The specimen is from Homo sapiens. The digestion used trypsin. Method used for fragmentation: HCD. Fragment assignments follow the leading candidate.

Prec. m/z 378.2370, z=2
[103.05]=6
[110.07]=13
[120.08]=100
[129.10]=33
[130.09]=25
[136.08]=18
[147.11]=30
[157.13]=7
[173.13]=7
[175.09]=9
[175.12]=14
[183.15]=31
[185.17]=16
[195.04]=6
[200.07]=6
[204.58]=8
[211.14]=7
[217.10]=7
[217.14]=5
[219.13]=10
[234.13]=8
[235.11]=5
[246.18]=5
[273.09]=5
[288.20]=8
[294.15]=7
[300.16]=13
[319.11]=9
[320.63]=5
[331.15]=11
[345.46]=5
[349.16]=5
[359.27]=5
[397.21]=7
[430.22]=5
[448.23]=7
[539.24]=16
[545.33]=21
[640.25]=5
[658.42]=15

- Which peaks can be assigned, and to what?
  147.11 (y1), 246.18 (y2), 359.27 (y3), 545.33 (y5), 658.42 (y6), 211.14 (b2), 397.21 (b4), 129.10 (y1-H2O), 130.09 (y1-NH3), 183.15 (a2), 300.16 (IAD internal)

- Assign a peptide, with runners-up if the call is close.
  PIADLVK (prob. 0.98)

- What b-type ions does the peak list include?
  b2 and b4.

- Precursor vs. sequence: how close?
  The theoretical value, m/z 378.2367, yields a relative error of +0.7 ppm.